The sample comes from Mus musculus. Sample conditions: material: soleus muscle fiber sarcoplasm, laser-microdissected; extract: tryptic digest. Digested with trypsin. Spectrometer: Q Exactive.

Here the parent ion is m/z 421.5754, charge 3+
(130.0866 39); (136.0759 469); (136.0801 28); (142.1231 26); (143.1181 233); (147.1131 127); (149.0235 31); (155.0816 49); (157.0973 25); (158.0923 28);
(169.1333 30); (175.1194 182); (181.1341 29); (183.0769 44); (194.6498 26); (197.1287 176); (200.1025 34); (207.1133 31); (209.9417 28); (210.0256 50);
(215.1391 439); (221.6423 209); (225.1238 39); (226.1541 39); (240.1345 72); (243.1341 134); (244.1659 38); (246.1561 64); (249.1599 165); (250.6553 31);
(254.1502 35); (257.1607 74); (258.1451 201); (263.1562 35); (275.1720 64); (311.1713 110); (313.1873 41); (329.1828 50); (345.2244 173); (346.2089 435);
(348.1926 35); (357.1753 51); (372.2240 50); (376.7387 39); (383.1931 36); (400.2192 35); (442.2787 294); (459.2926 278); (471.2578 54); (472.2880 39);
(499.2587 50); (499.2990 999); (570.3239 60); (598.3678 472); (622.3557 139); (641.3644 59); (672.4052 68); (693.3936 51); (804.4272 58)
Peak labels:
130.0866 → y1-17
136.0759 → Y immonium
143.1181 → a1
147.1131 → y1
257.1607 → y2-18
258.1451 → y2-17
275.1720 → y2
313.1873 → internal IAQ
329.1828 → y3-17
346.2089 → y3
348.1926 → internal AYI
400.2192 → internal KEAA
459.2926 → y4
570.3239 → b5
622.3557 → y5
641.3644 → b6
693.3936 → y6
804.4272 → b7
Peptide: [Carbamidomethyl]-IKEAAAYIAQK
Match confidence: uncertain, 45%
Close rivals: IK[Carbamidomethyl]EAAAYIAQK (outside chance, 10%); IKE[Carbamidomethyl]AAAYIAQK (outside chance, 10%)
Too few site-determining ions to place the modification firmly.
Observed mass: 1261.704 Da